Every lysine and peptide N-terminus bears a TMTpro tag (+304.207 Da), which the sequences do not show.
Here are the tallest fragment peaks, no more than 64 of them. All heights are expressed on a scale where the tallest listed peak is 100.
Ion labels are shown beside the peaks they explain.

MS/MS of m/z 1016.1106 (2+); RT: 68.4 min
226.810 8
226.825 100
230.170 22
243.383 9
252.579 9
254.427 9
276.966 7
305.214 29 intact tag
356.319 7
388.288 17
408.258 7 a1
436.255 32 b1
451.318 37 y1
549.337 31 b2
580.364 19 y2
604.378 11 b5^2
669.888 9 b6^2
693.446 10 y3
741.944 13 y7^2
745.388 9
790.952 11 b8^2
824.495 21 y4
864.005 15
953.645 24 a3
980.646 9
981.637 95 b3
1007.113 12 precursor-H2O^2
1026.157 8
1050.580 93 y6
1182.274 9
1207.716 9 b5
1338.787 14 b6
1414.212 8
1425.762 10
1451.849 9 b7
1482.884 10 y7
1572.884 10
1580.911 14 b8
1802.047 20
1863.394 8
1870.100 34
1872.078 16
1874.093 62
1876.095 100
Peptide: MLKPEMIEK - 0.99
Bonds covered: 7 of 8 | Residues the ladder does not order: P4-E5

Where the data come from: Enzyme used for proteolysis: trypsin. The instrument used was Orbitrap Fusion Lumos.